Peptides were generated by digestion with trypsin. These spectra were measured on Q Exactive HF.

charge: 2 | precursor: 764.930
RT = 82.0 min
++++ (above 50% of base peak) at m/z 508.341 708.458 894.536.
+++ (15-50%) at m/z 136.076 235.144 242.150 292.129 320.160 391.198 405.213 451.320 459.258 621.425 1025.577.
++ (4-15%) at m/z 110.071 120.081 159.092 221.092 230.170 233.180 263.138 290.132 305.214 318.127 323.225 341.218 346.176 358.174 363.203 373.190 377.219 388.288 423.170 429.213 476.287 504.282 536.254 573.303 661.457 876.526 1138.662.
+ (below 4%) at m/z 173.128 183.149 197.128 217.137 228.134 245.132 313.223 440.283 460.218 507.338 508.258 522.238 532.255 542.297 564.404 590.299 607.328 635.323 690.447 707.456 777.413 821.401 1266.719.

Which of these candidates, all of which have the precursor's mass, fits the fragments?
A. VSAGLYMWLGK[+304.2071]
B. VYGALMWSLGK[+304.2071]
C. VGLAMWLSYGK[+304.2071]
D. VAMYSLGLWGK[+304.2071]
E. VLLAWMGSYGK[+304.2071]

B = VYGALMWSLGK[+304.2071]. b and y ions matched in the spectrum: 3 for A, 14 for B, 3 for C, 2 for D and 2 for E.

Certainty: 99%
Fragment annotation: 136.076 Y immonium; 159.092 W immonium; 221.092 int. YG; 235.144 a2; 242.150 int. GAL; 245.132 b2-H2O; 263.138 b2; 290.132 int. MW-CO; 292.129 int. YGA; 305.214 intact tag; 318.127 int. MW; 320.160 b3; 363.203 a4; 373.190 b4-H2O; 391.198 b4; 405.213 int. YGAL; 451.320 y1; 476.287 a5; 504.282 b5; 508.341 y2; 607.328 a6; 621.425 y3; 635.323 b6; 690.447 y4-H2O; 708.458 y4; 821.401 b7; 876.526 y5-H2O; 894.536 y5; 1025.577 y6; 1138.662 y7; 1266.719 y9